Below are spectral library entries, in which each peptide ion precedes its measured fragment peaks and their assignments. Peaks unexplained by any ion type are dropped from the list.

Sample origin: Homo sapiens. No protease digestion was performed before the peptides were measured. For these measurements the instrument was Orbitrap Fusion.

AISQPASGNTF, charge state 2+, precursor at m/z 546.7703
86.097 = 10000 <imm L/I>
120.081 = 4632 <imm F>
157.135 = 4706 <a2>
166.087 = 2798 <y1>
185.130 = 4441 <b2>
216.099 = 1411 <ASG internal>
256.131 = 786 <PAS internal>
267.136 = 940 <y2>
382.211 = 614 <b4-H2O>
400.223 = 1676 <b4>
420.190 = 753 <y4-H2O>
427.197 = 733 <PASGN internal>
438.200 = 684 <y4>
525.235 = 1549 <y5>
568.312 = 840 <b6>
655.344 = 797 <b7>
675.315 = 2542 <y7-H2O>
676.303 = 2250 <y7-NH3>
693.326 = 6987 <y7>
826.410 = 966 <b9>
927.461 = 2686 <b10>
How sure: high

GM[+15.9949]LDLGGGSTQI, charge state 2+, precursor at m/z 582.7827
84.044 = 1824 <imm Q-NH3>
86.097 = 8758 <imm L/I>
101.071 = 2137 <imm Q>
132.102 = 3510 <y1>
205.065 = 4938 <b2>
242.151 = 2164 <y2-H2O>
243.135 = 3080 <y2-NH3>
260.161 = 2639 <y2>
318.149 = 2185 <b3>
361.209 = 990 <y3>
433.177 = 6341 <b4>
518.266 = 1525 <a5>
528.250 = 955 <b5-H2O>
546.262 = 10000 <b5>
562.284 = 1140 <y6>
603.284 = 2355 <b6>
619.307 = 9309 <y7>
660.306 = 1406 <b7>
717.326 = 2066 <b8>
732.391 = 5228 <y8>
804.359 = 1422 <b9>
847.420 = 2021 <y9>
905.410 = 1074 <b10>
1015.459 = 1395 <b11-H2O>
1033.467 = 5632 <b11>
How sure: high